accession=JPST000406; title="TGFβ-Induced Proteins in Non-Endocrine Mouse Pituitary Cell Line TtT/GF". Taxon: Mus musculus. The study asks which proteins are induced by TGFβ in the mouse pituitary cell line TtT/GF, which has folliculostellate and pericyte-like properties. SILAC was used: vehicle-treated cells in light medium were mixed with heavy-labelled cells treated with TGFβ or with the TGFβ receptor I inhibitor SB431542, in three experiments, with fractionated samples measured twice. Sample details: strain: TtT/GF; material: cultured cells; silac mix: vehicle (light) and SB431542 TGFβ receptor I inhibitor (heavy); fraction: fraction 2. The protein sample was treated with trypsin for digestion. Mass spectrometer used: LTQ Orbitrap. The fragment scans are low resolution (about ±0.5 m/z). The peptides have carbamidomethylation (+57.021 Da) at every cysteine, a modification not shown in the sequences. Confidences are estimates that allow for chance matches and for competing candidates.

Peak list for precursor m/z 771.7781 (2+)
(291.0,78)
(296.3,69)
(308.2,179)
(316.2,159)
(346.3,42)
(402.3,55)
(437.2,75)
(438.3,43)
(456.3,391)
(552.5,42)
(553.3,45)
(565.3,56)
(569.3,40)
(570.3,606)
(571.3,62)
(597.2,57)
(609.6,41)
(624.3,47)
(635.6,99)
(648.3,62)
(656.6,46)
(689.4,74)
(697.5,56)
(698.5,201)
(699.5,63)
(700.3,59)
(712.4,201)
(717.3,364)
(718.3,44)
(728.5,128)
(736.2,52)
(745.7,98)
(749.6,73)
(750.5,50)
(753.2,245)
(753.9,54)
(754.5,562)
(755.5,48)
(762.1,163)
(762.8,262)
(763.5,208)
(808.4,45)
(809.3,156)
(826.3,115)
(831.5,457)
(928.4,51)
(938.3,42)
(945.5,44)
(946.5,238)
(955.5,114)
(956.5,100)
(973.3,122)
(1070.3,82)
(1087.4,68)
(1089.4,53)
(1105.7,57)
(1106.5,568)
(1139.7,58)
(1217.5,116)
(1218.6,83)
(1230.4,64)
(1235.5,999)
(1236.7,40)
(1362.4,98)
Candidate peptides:
- FCECDNFNCDR(+6) - high
Modifications: a heavy SILAC label on R11
Molecular formula: C54[13C]6H85N19O23S3
Intensity explained: 66%
Bond coverage: 10 of 10
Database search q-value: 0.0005
Protein match: Integrin beta-1 (Itgb1, P09055)
Position in protein: 552-562
Taxon: Mus musculus
What each peak is:
ion	m/z
y(9)	1235.5
y(4)	570.3
y(8)	1106.5
y(6)	831.5
y(3)	456.3
y(5)	717.3
prec-H2O^2+	762.8
y(7)	946.5
y(10)^2+	698.5
b(5)	712.4
b(2)	308.2
b(6)-NH3	809.3
b(7)	973.3
y(9)-H2O	1217.5
b(6)	826.3
b(7)-H2O	955.5
b(10)	1362.4
y(9)-H2O isotope	1218.6
b(3)	437.2
y(2)	296.3
b(8)	1087.4
b(9)-NH3	1230.4
y(4) isotope	571.3
b(4)	597.2
y(8)-NH3	1089.4
y(7)-H2O	928.4
y(4)-NH3	553.3
b(6)-H2O	808.4
y(5) isotope	718.3
a(4)	569.3
y(9) isotope	1236.7